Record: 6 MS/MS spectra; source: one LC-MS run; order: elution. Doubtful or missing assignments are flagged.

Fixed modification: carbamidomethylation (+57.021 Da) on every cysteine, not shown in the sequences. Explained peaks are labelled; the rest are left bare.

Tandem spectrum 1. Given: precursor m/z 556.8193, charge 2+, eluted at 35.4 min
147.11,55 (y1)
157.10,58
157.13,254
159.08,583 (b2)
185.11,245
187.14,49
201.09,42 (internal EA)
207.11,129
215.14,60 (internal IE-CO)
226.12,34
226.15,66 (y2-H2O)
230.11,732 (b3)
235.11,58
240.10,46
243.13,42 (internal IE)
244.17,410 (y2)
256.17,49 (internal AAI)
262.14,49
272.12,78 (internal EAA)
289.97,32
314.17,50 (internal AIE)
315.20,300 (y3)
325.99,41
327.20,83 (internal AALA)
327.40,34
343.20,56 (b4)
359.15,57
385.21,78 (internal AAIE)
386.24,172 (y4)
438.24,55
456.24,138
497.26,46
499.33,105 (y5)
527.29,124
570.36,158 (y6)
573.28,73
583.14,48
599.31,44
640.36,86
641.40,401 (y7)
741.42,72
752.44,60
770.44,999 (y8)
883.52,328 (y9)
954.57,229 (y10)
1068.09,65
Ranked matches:
1. SAAIEAALAAPK (confidence 99%)
Modifications: none
Formula: C49H85N13O16
Bond coverage: 10 of 11
Observed mass: 1111.624 Da

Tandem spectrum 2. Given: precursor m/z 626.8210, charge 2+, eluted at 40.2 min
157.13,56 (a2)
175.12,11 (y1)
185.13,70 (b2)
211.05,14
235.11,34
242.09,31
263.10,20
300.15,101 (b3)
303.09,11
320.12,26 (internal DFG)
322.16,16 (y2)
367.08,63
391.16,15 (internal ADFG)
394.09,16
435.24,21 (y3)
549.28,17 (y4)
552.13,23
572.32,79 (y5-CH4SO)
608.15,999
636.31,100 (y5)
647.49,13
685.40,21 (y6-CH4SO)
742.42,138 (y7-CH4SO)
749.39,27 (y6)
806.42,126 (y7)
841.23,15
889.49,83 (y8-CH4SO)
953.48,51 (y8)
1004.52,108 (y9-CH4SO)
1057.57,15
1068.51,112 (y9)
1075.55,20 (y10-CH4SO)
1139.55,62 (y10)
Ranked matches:
1. IADFGLSNIM[+15.9949]R (confidence 99%)
Modifications: oxidation on M10
Formula: C54H89N15O17S
Bond coverage: 10 of 10
Observed mass: 1251.627 Da

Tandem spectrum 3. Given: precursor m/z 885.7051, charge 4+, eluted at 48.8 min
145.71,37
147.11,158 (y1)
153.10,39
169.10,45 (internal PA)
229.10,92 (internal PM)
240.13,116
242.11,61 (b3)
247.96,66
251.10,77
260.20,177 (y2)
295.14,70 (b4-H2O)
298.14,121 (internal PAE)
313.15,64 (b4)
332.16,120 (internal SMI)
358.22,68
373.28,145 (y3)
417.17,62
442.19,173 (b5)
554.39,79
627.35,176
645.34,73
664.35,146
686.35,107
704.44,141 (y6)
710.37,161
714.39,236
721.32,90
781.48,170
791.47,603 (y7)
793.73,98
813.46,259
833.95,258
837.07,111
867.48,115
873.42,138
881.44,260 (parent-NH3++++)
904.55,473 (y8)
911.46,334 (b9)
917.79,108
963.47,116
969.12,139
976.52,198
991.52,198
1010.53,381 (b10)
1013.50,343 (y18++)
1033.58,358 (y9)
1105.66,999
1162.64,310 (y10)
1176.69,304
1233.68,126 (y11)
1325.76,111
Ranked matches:
1. SGPAEKPMIVVNYKGEDKEFSAEEISSMILIK (confidence 90%)
Modifications: none
Formula: C157H255N37O51S2
Bond coverage: 15 of 31
Protein match: Heat shock 70 kDa protein 3 (HSP70-3, O65719)
Observed mass: 3538.791 Da

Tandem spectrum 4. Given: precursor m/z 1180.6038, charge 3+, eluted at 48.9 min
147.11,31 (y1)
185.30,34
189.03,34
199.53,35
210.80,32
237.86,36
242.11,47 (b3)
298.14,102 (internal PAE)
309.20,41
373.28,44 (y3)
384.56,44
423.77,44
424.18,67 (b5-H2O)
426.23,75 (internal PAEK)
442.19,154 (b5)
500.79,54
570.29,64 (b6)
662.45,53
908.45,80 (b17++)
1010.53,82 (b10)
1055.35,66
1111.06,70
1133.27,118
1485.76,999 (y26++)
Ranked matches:
1. SGPAEKPMIVVNYKGEDKEFSAEEISSMILIK (confidence 60%)
2. other (confidence 40%)
Observed mass: 3538.790 Da

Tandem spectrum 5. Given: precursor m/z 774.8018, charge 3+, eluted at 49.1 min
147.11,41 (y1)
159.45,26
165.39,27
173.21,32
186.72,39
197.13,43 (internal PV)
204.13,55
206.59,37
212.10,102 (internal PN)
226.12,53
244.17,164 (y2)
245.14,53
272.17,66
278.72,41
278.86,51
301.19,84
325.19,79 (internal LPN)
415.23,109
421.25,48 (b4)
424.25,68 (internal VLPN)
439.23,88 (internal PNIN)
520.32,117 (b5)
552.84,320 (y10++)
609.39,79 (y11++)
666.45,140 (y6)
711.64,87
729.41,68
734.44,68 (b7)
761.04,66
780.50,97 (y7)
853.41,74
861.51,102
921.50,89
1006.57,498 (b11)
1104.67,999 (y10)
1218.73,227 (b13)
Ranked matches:
1. LLHGVTIASGGVLPNINPVLLPK (confidence 90%)
Modifications: none
Formula: C108H184N28O28
Bond coverage: 10 of 22
Protein match: Probable histone H2A.5 (At5g27670, Q94F49)
Observed mass: 2321.384 Da

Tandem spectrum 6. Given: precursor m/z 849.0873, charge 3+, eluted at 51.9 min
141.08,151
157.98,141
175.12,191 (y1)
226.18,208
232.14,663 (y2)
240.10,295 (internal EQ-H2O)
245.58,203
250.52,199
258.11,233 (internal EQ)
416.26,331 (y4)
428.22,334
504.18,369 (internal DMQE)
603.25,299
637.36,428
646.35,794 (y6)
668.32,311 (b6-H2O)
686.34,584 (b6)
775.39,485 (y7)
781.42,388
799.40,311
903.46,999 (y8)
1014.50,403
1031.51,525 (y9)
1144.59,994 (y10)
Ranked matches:
1. IDEQSLIDMQEVLQQETEAIGR (confidence 90%)
Modifications: none
Formula: C106H177N29O41S
Bond coverage: 9 of 21
Observed mass: 2544.240 Da

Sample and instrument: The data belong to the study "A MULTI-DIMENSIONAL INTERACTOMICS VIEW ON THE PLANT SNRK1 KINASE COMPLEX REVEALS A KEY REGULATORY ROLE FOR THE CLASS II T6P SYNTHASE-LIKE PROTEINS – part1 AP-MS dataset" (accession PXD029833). The sample comes from Arabidopsis thaliana. The digestion used trypsin.